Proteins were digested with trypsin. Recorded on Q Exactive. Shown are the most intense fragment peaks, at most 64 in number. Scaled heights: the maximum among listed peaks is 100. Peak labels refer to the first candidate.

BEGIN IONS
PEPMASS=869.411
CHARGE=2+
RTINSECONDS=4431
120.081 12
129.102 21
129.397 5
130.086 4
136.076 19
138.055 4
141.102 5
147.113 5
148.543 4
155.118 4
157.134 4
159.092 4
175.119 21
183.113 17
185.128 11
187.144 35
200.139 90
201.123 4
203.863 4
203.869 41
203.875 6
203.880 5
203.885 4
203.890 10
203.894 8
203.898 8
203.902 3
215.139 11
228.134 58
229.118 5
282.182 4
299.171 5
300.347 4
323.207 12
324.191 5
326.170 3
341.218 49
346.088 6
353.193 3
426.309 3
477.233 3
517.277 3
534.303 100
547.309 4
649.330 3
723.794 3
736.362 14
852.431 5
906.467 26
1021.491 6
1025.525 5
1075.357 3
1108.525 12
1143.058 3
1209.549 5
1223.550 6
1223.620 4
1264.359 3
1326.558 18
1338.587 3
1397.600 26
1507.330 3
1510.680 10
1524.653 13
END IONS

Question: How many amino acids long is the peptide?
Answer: Number of residues: 16.

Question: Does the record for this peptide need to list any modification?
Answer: No reportable modification.

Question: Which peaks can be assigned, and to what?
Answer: imm Y = 136.08, internal LA-CO = 157.13, y1 = 175.12, internal LS-H2O = 183.11, internal LA = 185.13, a2 = 200.14, internal LS = 201.12, b2 = 228.13, b3-H2O = 323.21, b3-NH3 = 324.19, b3 = 341.22, y4-NH3 = 517.28, y4 = 534.30, y5 = 649.33, y6 = 736.36, y8 = 906.47, y9 = 1021.49, y10 = 1108.53, y11 = 1223.55, y12 = 1326.56, y13 = 1397.60, y14 = 1510.68

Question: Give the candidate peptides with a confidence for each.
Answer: NLLACDSDGLSDPYVR
Posterior probability: 99%

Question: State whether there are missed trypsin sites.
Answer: Zero.

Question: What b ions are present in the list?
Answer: b2 and b3.